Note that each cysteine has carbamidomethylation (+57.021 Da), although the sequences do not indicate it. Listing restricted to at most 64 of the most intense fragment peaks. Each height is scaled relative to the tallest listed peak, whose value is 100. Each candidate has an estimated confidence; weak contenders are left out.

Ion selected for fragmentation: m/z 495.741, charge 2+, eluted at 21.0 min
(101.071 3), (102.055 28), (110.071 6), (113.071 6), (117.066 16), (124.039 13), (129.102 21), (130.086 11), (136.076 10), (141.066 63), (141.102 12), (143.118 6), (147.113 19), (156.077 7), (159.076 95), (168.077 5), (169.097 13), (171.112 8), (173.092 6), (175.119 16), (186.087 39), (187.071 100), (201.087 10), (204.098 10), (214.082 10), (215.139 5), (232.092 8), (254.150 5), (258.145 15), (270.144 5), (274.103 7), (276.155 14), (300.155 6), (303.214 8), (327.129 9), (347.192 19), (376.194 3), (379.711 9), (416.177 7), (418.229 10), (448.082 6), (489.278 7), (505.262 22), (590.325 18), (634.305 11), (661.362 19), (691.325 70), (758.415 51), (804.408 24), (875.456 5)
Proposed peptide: GELGESAAEK
Estimated probability: 99%
PTMs: none | Calculated monoisotopic mass: 989.4666 Da | Explained intensity: 56% | Residues the ladder does not order: G1-E2
Peaks accounted for: b2 (187.071); a2 (159.076); y7 (691.325); imm(E) (102.055); y8 (804.408); y5 (505.262); y1-H2O (129.102); y3 (347.192); y1 (147.113); y2-H2O (258.145); y2 (276.155); y1-NH3 (130.086); y6 (634.305); y4 (418.229); int(AE) (201.087); int(LG) (171.112); int(GES) (274.103); int(AE-CO) (173.092); b3 (300.155); int(LG-CO) (143.118)

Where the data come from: Sampled organism(s): Synechococcus elongatus PCC 7942 = FACHB-805. Sample conditions: strain: PCC 7942; material: isolated thylakoid membranes; genotype: wild type; medium: BG11; treatment: growth light (40 µmol photons m-2 s-1); time: 14 days. Protein digestion was performed with trypsin. Measured on Q Exactive.